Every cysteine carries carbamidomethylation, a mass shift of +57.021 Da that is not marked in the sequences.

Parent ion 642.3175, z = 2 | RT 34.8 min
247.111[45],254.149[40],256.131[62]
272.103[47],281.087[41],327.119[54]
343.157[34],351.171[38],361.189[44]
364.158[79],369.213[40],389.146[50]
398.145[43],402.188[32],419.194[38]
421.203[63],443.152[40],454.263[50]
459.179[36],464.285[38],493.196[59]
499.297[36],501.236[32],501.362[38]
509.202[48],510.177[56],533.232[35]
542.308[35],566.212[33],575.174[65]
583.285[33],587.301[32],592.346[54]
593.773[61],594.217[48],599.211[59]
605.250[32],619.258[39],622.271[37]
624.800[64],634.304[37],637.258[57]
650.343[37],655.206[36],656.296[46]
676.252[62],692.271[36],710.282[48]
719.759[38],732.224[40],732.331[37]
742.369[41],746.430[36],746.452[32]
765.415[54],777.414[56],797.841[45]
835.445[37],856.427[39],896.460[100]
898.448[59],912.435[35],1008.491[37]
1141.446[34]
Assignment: SSNVSAM[Oxidation]LVMTK 0.45 / SSNVSAMLVM[Oxidation]TK 0.15
Ion assignments, taking the likeliest candidate: 896.460 = y8, 361.189 = y3-18, 676.252 = b7-17, 742.369 = b8-64

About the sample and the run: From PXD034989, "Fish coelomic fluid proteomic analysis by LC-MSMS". Digestion protease: trypsin. The data come from timsTOF Pro.